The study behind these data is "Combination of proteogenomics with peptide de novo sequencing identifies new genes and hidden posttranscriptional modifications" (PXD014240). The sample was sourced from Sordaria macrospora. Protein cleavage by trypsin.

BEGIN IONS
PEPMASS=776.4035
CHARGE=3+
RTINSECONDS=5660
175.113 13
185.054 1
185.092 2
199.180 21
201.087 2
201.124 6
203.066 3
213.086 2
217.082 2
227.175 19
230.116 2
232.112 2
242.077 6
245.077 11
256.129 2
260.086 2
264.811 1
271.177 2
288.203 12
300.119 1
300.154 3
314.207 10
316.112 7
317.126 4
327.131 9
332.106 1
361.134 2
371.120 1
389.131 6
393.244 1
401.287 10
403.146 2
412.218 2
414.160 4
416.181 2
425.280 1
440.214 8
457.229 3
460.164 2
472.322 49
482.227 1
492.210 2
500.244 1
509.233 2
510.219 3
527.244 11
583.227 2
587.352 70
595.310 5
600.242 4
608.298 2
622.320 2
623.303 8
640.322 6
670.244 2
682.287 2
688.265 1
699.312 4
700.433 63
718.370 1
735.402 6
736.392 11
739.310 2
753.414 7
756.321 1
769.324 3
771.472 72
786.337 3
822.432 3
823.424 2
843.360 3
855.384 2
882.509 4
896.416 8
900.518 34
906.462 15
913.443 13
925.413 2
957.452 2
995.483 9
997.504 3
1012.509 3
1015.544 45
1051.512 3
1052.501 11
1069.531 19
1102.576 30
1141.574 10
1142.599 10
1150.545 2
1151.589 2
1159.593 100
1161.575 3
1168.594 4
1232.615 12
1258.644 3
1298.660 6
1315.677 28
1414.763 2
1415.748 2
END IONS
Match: LLSPDNLC[+57.0215]VGVGSDEAIDALLR (confidence 99%)
Formula: C99H167N27O35S | Precursor mass error: +2.1 ppm | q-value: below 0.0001 | From protein: histidinol-phosphate transaminase (SMACR_00990, A0A8S8ZLS9) | Protein positions: 97-118 | Species: Sordaria macrospora | Order not fixed by the main ion series: P4-N6, L21-R22
Labelled peaks: 185.05 = internal SD-18, 185.09 = internal SP, 199.18 = a2, 201.09 = internal EA, 201.12 = internal LS, 203.07 = internal SD, 213.09 = internal PD, 217.08 = internal DE-28, 227.18 = b2, 242.08 = internal GSD-18, 245.08 = internal DE, 260.09 = internal GSD, 271.18 = y2-17, 288.20 = y2, 300.12 = internal SPD, 300.15 = internal AID, 314.21 = b3, 316.11 = internal DEA, 317.13 = internal C[+57.0215]VG, 327.13 = internal PDN, 332.11 = internal SDE, 389.13 = internal GSDE, 393.24 = b4-18, 401.29 = y3, 403.15 = internal SDEA, 414.16 = internal SPDN, 440.21 = internal PDNL, 472.32 = y4, 587.35 = y5, 600.24 = internal PDNLC[+57.0215], 622.32 = b6-18, 623.30 = b6-17, 640.32 = b6, 699.31 = internal PDNLC[+57.0215]V, 700.43 = y6, 735.40 = b7-18, 736.39 = b7-17, 753.41 = b7, 771.47 = y7, 882.51 = y8-18, 896.42 = b8-17, 900.52 = y8, 913.44 = b8, 995.48 = b9-17, 1012.51 = b9, 1015.54 = y9, 1051.51 = b10-18, 1052.50 = b10-17, 1069.53 = b10, 1102.58 = y10, 1141.57 = y11-18, 1151.59 = b11-17, 1159.59 = y11, 1168.59 = b11, 1258.64 = y12, 1298.66 = y13-17, 1315.68 = y13, 1414.76 = y14